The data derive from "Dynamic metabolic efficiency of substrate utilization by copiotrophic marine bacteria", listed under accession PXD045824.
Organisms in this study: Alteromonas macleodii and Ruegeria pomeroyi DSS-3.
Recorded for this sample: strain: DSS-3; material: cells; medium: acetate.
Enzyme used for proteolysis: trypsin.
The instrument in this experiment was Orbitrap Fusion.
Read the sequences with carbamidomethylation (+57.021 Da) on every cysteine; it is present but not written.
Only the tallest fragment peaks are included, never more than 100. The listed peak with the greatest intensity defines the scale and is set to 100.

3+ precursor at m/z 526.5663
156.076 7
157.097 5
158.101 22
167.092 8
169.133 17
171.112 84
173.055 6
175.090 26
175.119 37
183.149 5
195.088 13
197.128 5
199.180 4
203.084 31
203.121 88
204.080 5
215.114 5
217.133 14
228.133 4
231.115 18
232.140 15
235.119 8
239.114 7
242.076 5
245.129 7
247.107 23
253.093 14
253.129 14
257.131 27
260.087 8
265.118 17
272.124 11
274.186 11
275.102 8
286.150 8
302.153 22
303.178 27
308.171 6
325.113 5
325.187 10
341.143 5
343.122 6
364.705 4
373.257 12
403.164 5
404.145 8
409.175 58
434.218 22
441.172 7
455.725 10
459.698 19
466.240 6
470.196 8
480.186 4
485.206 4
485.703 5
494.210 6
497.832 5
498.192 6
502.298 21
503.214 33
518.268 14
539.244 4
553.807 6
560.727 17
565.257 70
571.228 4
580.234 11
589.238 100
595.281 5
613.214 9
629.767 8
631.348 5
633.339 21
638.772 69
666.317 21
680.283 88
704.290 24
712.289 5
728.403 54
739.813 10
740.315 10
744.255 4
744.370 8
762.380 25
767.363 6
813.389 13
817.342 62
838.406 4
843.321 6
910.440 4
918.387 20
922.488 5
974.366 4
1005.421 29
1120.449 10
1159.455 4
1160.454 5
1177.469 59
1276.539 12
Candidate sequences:
* VAMVGDSTHDMMAGR (very strong)
Elemental formula: C62H104N20O22S3
Error: -1.6 ppm
Explained intensity: 67%
Protein match: phosphoglycolate phosphatase (SPO2751, Q5LPU8)
Protein positions: 176-190
Precursor neutral mass: 1576.677 Da
Stretches of unproven order: none
Fragment assignments:
m/z 175.119: y1
m/z 232.140: y2
m/z 303.178: y3
m/z 434.218: y4
m/z 565.257: y5
m/z 680.283: y6
m/z 817.342: y7
m/z 409.175: y7²⁺
m/z 918.387: y8
m/z 459.698: y8²⁺
m/z 1005.421: y9
m/z 503.214: y9²⁺
m/z 1120.449: y10
m/z 560.727: y10²⁺
m/z 1177.469: y11
m/z 589.238: y11²⁺
m/z 1276.539: y12
m/z 638.772: y12²⁺
m/z 704.290: y13²⁺
m/z 739.813: y14²⁺
m/z 171.112: b2
m/z 302.153: b3
m/z 215.114: y2-NH3
m/z 286.150: y3-NH3
m/z 494.210: y9-H2O²⁺
m/z 1159.455: y11-H2O
m/z 580.234: y11-H2O²⁺
m/z 629.767: y12-H2O²⁺
m/z 157.097: internal VG
m/z 173.055: internal GD
m/z 175.090: internal AM-CO
m/z 203.084: internal AM
m/z 203.121: internal MV-CO
m/z 231.115: internal MV
m/z 239.114: internal TH
m/z 242.076: internal GDS-H2O
m/z 253.093: internal HD
m/z 260.087: internal GDS
m/z 272.124: internal VGD
m/z 403.164: internal MVGD
m/z 441.172: internal DSTH
m/z 740.315: y14²⁺ 13C
m/z 1160.454: y11-H2O 13C